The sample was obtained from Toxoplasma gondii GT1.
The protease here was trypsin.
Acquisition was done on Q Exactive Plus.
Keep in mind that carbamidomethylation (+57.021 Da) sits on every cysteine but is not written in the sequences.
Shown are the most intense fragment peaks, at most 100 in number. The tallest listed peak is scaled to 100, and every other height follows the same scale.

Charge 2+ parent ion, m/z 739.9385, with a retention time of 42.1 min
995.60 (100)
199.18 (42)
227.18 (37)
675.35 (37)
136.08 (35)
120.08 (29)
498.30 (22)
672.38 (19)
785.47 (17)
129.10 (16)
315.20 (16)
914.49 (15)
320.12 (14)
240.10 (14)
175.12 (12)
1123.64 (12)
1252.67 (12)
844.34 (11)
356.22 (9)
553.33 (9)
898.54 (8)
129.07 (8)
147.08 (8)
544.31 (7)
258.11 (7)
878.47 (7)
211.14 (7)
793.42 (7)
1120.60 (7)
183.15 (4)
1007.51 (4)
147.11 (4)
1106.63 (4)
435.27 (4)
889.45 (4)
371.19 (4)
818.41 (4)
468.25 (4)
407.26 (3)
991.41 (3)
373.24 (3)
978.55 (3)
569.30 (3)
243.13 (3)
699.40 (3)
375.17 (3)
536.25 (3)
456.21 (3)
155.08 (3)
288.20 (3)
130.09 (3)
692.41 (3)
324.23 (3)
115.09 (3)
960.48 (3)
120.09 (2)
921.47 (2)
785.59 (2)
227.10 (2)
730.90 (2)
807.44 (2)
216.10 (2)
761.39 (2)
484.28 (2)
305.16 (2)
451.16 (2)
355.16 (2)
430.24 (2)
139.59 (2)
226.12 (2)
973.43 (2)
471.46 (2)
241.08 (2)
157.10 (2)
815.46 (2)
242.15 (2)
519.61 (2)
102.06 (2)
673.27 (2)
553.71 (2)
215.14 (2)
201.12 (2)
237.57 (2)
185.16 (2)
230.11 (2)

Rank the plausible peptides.
LLEQPLLQQQLR
Confidence: 0.99

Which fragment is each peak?
102.06 is immonium E, 175.12 is y1, 183.15 is internal PL-CO, 199.18 is a2, 211.14 is internal PL, 215.14 is internal LE-CO, 226.12 is internal QP, 227.18 is b2, 230.11 is internal EQ-CO, 240.10 is internal EQ-H2O, 242.15 is internal LQ, 243.13 is internal LE, 258.11 is internal EQ, 288.20 is y2, 324.23 is internal PLL, 355.16 is internal EQP, 356.22 is b3, 371.19 is internal LEQ, 468.25 is internal LEQP, 484.28 is b4, 498.30 is y8++, 544.31 is y4, 672.38 is y5, 785.47 is y6, 898.54 is y7, 995.60 is y8, 1106.63 is y9-NH3

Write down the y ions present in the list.
y1, y2, y4, y5, y6, y7 and y8.